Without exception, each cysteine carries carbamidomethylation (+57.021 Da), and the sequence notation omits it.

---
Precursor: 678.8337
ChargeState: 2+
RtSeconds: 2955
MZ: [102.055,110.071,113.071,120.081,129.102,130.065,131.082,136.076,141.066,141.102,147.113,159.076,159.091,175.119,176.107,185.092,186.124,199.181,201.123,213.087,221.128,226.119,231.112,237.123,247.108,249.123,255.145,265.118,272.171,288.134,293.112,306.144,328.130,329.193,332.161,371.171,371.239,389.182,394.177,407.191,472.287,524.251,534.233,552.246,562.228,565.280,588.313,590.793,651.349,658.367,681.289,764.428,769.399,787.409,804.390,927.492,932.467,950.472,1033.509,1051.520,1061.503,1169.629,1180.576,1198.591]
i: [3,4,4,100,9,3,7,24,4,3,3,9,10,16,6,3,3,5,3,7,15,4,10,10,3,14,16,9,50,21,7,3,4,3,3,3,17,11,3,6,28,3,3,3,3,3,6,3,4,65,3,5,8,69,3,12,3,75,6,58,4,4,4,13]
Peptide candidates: {"GTFTYEWTVPR": "99%"}
Elemental formula: C64H89N15O18
Calculated monoisotopic mass: 1355.6510 Da
Bond coverage: 9 of 10
Residues whose order the peaks leave open: G1-T2
Annotated peaks: 102.055 is immonium E | 120.081 is immonium F | 131.082 is a2+ | 136.076 is immonium Y | 141.066 is b2-H2O+ | 159.076 is b2+ | 159.091 is immonium W | 175.119 is y1+ | 201.123 is int TV | 221.128 is int TF-CO | 231.112 is int TF-H2O | 237.123 is int TY-CO | 247.108 is int TY-H2O | 249.123 is int TF | 255.145 is y2-NH3+ | 265.118 is int TY | 272.171 is y2+ | 288.134 is b3-H2O+ | 293.112 is int YE | 306.144 is b3+ | 371.239 is y3+ | 389.182 is b4-H2O+ | 407.191 is b4+ | 472.287 is y4+ | 552.246 is b5-H2O+ | 590.793 is y9-H2O++ | 658.367 is y5+ | 681.289 is b6-H2O+ | 769.399 is y6-H2O+ | 787.409 is y6+ | 932.467 is y7-H2O+ | 950.472 is y7+ | 1033.509 is y8-H2O+ | 1051.520 is y8+ | 1180.576 is y9-H2O+ | 1198.591 is y9+

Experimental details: The enzyme used for digestion was trypsin. Acquisition was done on Q Exactive HF-X.